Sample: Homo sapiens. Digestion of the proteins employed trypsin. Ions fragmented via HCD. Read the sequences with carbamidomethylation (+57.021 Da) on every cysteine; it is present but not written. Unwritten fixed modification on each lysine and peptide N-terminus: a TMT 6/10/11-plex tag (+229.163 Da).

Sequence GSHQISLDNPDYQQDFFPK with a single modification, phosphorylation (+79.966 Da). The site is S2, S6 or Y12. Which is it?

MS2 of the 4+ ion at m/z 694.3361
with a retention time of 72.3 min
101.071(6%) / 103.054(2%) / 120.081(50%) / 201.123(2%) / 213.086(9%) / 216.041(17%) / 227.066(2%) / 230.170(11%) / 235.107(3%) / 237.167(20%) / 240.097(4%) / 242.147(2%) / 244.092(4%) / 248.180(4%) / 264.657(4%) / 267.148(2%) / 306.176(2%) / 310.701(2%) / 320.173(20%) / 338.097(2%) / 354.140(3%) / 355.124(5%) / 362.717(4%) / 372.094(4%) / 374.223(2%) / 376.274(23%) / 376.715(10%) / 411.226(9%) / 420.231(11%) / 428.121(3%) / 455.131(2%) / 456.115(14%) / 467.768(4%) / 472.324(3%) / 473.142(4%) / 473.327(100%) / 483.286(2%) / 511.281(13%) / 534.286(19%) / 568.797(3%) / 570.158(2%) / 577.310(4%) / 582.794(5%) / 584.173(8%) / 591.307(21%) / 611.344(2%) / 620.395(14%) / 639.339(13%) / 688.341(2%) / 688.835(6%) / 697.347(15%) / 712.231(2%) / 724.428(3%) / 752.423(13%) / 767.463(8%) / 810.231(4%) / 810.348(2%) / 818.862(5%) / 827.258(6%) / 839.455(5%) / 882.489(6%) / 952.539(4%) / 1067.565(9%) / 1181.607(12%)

Evidence: b8^2 at 534.286, b9^2 at 591.307 and b11^2 at 697.347. Fits Y12. Does not fit S6. What is seen for b4^2 at 320.173, b8^2 at 534.286 and b9^2 at 591.307 fits Y12 and does not fit S2. The site is Y12, that is, GSHQISLDNPDY[Phospho]QQDFFPK.

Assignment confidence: 99%
What each peak is: 101.071 imm Q | 120.081 imm F | 201.123 internal-IS | 213.086 internal-PD | 216.041 imm Y(ph) | 230.170 cleaved tag | 237.167 y2^2 | 242.147 internal-QI | 244.092 internal-QD | 310.701 y3^2 | 320.173 b4^2 | 372.094 internal-Y[Phospho]Q | 374.223 b2 | 376.274 y1 | 376.715 b5^2 | 411.226 b6-H2O^2 | 420.231 b6^2 | 456.115 internal-PDY[Phospho] | 467.768 b7-H2O^2 | 473.327 y2 | 483.286 a3 | 511.281 b3 | 534.286 b8^2 | 570.158 internal-NPDY[Phospho] | 582.794 b9-NH3^2 | 584.173 internal-PDY[Phospho]Q | 591.307 b9^2 | 611.344 a4 | 620.395 y3 | 639.339 b4 | 688.341 b11-H2O^2 | 688.835 b11-NH3^2 | 697.347 b11^2 | 712.231 internal-PDY[Phospho]QQ | 724.428 a5 | 752.423 b5 | 767.463 y4 | 810.348 b12-NH3^2 | 818.862 b12^2 | 827.258 internal-PDY[Phospho]QQD | 839.455 b6 | 882.489 y5 | 952.539 b7 | 1067.565 b8 | 1181.607 b9